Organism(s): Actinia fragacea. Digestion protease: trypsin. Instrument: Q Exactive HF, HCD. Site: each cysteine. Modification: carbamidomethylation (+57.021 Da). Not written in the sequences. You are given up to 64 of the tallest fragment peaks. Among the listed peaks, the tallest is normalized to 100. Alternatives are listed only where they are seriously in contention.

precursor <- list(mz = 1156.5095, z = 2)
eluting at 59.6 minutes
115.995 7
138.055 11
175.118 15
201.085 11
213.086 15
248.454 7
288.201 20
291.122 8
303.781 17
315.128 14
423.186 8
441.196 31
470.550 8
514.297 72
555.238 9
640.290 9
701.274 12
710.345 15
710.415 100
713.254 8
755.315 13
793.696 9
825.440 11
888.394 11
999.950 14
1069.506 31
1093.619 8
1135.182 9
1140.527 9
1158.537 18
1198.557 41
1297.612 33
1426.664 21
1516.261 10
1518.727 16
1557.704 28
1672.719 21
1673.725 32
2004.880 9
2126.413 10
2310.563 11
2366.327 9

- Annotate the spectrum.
  y1 = 175.12, y2 = 288.20, y4 = 514.30, y6 = 710.42, y7 = 825.44, y9 = 1069.51, y10 = 1198.56, y11 = 1297.61, y12 = 1426.66, y13 = 1557.70, y14 = 1672.72, b2 = 201.09, b3 = 315.13, b6 = 640.29, b7 = 755.32, int PD = 213.09, int PDLD = 441.20, int PDLDME = 701.27, y14 13C = 1673.73

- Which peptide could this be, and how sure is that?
  1) AENPDLDMEVEDEDPVPEIR 99%